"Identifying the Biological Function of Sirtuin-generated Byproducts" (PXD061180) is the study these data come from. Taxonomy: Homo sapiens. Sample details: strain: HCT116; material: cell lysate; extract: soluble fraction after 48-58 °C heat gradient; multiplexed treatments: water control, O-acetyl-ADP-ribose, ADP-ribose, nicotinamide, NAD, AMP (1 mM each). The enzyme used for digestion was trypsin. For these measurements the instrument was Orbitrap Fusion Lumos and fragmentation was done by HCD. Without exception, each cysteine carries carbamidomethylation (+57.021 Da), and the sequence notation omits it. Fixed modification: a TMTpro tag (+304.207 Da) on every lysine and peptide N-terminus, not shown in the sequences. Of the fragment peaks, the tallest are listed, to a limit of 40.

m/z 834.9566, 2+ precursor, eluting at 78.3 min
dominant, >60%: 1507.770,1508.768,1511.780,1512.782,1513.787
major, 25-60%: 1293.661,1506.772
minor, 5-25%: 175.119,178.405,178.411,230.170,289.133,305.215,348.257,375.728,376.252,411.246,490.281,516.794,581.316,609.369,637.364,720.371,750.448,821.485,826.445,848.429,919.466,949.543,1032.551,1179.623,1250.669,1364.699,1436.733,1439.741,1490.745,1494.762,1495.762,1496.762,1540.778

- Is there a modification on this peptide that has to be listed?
  None to report.

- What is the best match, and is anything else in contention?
  1. ANFLAQTEALMR - 99%

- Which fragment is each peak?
  175.119 is y1; 490.281 is y4; 720.371 is y6; 848.429 is y7; 919.466 is y8; 1032.551 is y9; 1293.661 is y11; 376.252 is b1; 637.364 is b3; 750.448 is b4; 821.485 is b5; 949.543 is b6; 1179.623 is b8; 1250.669 is b9; 289.133 is y2-NH3; 348.257 is a1; 609.369 is a3; 826.445 is p-NH3²⁺; 305.215 is whole tag

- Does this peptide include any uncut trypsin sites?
  Missed sites: 0.

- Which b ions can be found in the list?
  b1, b3, b4, b5, b6, b8 and b9.

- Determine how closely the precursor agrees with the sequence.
  Calc. m/z 834.9568, error -0.2 ppm.

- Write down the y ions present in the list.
  y1, y4, y6, y7, y8, y9 and y11.